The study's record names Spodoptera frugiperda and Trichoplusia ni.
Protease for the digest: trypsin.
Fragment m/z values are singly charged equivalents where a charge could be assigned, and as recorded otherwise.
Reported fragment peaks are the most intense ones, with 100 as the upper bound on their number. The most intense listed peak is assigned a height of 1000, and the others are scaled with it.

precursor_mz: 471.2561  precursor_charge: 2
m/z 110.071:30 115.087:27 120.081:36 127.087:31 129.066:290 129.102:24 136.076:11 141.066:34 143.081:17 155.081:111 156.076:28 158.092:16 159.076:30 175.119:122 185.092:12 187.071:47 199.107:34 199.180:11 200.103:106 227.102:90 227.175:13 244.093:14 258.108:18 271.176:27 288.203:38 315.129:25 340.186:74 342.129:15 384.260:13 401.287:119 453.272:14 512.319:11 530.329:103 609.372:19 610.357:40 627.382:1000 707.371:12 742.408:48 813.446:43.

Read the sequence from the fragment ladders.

With a charge of 2+, the precursor at m/z 471.2561 amounts to 940.498 Da as a neutral molecule.

Beginning at water plus a proton (19.018), read the y ions from the C-terminus:
y1 175.119: +156.101 = R
y2 288.203: +113.084 = L/I
y3 401.287: +113.084 = L/I
y4 530.329: +129.042 = E
y5 627.382: +97.053 = P
y6 742.408: +115.026 = D
y7 813.446: +71.038 = A
Step from the last y ion to MH+: 128.06 = a gap that may be Q, or A + G (this step gives no order)

For the b series, read from the N-terminus and start from a proton (1.007):
b? 129.066: +128.059 = a gap that may be Q, or A + G (this step gives no order)
b? 200.103: +71.037 = A
b? 315.129: +115.026 = D

That gives [gap 128.059]ADPELLR; these steps do not settle the rest. Mass does not tell L from I, so L stands for either.

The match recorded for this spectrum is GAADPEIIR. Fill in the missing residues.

128.059 Da is GA, whose residues add up to 128.059.
Whole peptide: calculated 940.498 Da, measured 940.498.

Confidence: confident
Annotated peaks:
m/z 115.087: internal-AA-28
m/z 129.066: b2
m/z 143.081: internal-AA
m/z 158.092: y1-17
m/z 159.076: internal-AD-28
m/z 175.119: y1
m/z 187.071: internal-AD
m/z 199.107: internal-PE-28
m/z 199.180: internal-II-28
m/z 200.103: b3
m/z 227.102: internal-PE
m/z 227.175: internal-II
m/z 258.108: internal-AAD
m/z 271.176: y2-17
m/z 288.203: y2
m/z 315.129: b4
m/z 340.186: internal-PEI
m/z 342.129: internal-DPE
m/z 384.260: y3-17
m/z 401.287: y3
m/z 453.272: internal-PEII
m/z 512.319: y4-18
m/z 530.329: y4
m/z 609.372: y5-18
m/z 610.357: y5-17
m/z 627.382: y5
m/z 742.408: y6
m/z 813.446: y7